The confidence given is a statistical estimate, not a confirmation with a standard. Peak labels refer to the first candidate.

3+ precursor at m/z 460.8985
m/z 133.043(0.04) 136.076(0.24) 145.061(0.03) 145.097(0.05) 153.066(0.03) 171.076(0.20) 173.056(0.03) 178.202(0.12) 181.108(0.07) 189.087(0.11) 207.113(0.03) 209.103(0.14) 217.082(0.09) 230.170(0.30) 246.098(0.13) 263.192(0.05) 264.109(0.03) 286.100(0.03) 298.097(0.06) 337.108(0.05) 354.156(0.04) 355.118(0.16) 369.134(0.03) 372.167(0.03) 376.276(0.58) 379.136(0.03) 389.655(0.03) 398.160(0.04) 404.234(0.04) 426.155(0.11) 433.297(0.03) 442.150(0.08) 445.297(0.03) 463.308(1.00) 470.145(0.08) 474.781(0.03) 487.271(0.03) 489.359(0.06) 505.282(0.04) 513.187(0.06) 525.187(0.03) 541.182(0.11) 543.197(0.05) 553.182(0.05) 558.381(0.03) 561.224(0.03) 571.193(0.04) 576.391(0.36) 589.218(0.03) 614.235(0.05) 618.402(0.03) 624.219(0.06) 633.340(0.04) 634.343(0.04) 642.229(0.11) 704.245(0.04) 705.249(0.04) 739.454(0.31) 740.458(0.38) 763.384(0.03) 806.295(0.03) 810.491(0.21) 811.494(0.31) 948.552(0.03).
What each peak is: [(376.28, "y1"), (463.31, "y2"), (576.39, "y3"), (739.45, "y4"), (810.49, "y5"), (217.08, "b2"), (571.19, "b5"), (286.10, "b5²⁺"), (642.23, "b6"), (445.30, "y2-H2O"), (558.38, "y3-H2O"), (553.18, "b5-H2O"), (624.22, "b6-H2O"), (189.09, "a2"), (543.20, "a5"), (614.24, "a6"), (145.06, "DG-CO internal"), (173.06, "DG internal"), (181.11, "HA-CO internal"), (209.10, "HA internal"), (298.10, "C(cam)H internal"), (355.12, "GC(cam)H internal"), (369.13, "C(cam)HA internal"), (372.17, "HAY internal"), (426.16, "GC(cam)HA internal"), (470.15, "DGC(cam)H internal"), (133.04, "immonium C(cam)"), (136.08, "immonium Y"), (230.17, "cleaved tag")]
Possible peptides:
* TDGC(cam)HAYLSK(tmt) (secure)
Modified residues: carbamidomethylation on C4 and a TMT 6/10/11-plex tag on K10; Chemical formula: C56[13C]4H94N15[15N]O19S; Calculated monoisotopic mass: 1379.6706 Da; Error: +2.2 ppm; Matched intensity: 65%; Bond coverage: 6 of 9; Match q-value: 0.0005; From protein: Adenylyl cyclase-associated protein 1 (Cap1, P40124); Protein positions: 412-421; Taxon: Mus musculus; Order not shown by the fragments: T1-D2, G3-H5

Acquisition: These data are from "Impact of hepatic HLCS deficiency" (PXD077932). The sample material stems from Mus musculus. The sample: run type: fraction series; material: liver; genotype: Hlcs floxed; time: 24 h fasted; tmt mix: eGFP-injected control and iCre-injected Hlcs liver knockout; fraction: 22. Digestion was done with trypsin. The spectra come from Orbitrap Fusion Lumos, and fragmentation was by HCD.